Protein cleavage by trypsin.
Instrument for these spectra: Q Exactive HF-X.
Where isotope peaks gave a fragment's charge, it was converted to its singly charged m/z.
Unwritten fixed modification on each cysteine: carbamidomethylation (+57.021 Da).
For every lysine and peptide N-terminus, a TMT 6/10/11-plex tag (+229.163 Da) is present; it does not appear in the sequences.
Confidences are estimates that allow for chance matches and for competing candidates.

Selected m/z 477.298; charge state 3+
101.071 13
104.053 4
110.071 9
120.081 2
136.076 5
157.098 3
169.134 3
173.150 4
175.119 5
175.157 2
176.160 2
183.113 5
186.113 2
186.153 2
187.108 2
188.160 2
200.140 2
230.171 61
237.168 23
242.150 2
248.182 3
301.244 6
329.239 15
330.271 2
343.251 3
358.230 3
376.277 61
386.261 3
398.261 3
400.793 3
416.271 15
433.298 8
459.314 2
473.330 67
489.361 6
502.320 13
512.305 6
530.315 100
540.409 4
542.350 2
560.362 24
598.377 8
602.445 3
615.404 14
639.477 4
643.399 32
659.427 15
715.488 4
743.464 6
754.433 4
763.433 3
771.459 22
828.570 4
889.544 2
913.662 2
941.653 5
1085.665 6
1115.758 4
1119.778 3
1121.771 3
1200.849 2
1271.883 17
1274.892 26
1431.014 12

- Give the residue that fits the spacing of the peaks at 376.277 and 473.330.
  The difference is 97.053, which corresponds to proline (P), residue mass 97.053.

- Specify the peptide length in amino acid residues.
  Peptide length = 9 residues.

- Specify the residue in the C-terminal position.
  K (lysine).

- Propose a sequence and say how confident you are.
  1. VSNLQVSPK (99%)

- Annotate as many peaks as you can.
  y1+ (376.277) | y2+ (473.330) | y2++ (237.168) | y3+ (560.362) | y4+ (659.427) | b1+ (329.239) | b2+ (416.271) | b3+ (530.315) | b4+ (643.399) | b5+ (771.459) | y3-H2O+ (542.350) | b2-H2O+ (398.261) | b3-H2O+ (512.305) | b5-NH3+ (754.433) | a1+ (301.244) | a3+ (502.320) | a4+ (615.404) | a5+ (743.464) | internal VS (187.108) | internal LQ (242.150) | imm(Q) (101.071) | whole tag (230.171)

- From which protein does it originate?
  Phosphatidylinositol 4-phosphate 3-kinase C2 domain-containing subunit alpha (PIK3C2A, O00443), residues 253 to 261.

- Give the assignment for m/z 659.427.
  m/z 659.427 represents y4+, namely the last 4 residues (VSPK), charge 1+.

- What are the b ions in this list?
  b1, b2, b3, b4 and b5.